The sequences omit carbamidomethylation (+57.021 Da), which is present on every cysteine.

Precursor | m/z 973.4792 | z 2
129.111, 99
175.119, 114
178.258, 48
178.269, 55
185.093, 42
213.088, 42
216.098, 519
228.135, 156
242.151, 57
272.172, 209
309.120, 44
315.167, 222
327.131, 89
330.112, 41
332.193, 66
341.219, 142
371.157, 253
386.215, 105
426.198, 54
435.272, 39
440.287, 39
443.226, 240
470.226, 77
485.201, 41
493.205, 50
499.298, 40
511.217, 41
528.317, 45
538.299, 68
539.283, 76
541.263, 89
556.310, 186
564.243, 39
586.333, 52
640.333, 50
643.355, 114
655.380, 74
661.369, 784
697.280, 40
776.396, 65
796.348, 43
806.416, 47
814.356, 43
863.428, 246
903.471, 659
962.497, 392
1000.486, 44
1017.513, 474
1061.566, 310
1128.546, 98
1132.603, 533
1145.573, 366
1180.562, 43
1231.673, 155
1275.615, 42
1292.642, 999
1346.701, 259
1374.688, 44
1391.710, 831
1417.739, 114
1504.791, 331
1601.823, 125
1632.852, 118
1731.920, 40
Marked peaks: 175.119 = y1+; 435.272 = y3+; 661.369 = y5+; 776.396 = y6+; 863.428 = y7+; 962.497 = y8+; 1061.566 = y9+; 1132.603 = y10+; 1231.673 = y11+; 1346.701 = y12+; 1417.739 = y13+; 1601.823 = y15+; 814.356 = b8+; 643.355 = y5-H2O+; 213.088 = b2-H2O+; 327.131 = b3-H2O+; 511.217 = b5-H2O+; 697.280 = b7-H2O+; 796.348 = b8-H2O+; 371.157 = int. PSAD; 470.226 = int. PSADV; 541.263 = int. PSADVA
Candidate sequences:
1) ETNPSADVAVVSN[Deamidated]PEFLR (confident, 99%)
Mods: deamidation on N13
Molecular formula: C84H132N22O31
Calculated mass: 1944.9429 Da
Precursor error: +0.5 ppm
Backbone bonds with an ion: 12 of 17
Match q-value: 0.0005
Observed mass: 1944.944 Da
Order not fixed by the main ion series: E1-N3, P4-S5, P14-E15, F16-L17

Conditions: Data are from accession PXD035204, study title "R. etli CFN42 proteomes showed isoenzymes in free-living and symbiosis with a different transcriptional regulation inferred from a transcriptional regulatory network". The sample is from Rhizobium etli CFN 42. The peptides result from digestion with trypsin. Spectra were recorded on LTQ using HCD fragmentation.